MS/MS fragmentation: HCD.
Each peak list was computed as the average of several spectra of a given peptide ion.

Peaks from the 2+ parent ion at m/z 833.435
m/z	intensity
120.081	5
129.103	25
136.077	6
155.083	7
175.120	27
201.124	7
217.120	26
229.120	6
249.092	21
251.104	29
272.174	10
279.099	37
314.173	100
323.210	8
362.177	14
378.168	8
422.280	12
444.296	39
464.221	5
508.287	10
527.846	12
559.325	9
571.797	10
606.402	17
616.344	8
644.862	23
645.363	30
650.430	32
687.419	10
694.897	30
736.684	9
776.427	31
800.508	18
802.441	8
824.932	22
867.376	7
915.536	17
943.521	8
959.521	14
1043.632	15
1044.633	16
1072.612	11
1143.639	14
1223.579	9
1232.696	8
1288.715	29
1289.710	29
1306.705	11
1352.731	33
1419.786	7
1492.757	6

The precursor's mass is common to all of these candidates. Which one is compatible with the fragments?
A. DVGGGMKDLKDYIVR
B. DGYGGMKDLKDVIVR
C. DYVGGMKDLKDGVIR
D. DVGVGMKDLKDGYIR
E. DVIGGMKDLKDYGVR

Final answer: C, DYVGGMKDLKDGVIR.

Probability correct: 0.99
Annotated peaks: y1 = 175.120, y4 = 444.296, y5 = 559.325, y6 = 687.419, y7 = 800.508, y8 = 915.536, y9 = 1043.632, y11++ = 616.344, y12 = 1288.715, y12++ = 644.862, b2 = 279.099, b3 = 378.168, a2 = 251.104, precursor-NH3++ = 824.932, Y immonium = 136.077, y12++ iso1 = 645.363, y9 iso1 = 1044.633, y12 iso1 = 1289.710